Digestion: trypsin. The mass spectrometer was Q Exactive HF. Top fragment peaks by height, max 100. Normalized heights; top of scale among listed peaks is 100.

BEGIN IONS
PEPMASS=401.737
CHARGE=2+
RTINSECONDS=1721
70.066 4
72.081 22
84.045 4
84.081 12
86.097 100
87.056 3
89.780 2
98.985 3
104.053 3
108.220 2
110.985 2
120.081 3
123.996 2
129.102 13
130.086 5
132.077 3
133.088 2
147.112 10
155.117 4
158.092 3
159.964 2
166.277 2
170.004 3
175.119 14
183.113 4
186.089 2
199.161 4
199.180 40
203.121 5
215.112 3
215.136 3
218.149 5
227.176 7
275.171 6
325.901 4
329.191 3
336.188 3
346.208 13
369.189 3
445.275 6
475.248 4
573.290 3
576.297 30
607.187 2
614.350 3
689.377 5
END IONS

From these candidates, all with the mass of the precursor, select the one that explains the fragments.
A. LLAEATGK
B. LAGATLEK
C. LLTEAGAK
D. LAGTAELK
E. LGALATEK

Final answer: C, LLTEAGAK.

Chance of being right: 0.99
Peaks accounted for: immonium E-18 at 84.05; immonium K-17 at 84.08; immonium L/I at 86.10; y1-18 at 129.10; y1-17 at 130.09; y1 at 147.11; a2 at 199.18; LT internal at 215.14; y2 at 218.15; b2 at 227.18; y3 at 275.17; y7-18^2+ at 336.19; y4 at 346.21; y5 at 475.25; y6 at 576.30; y7 at 689.38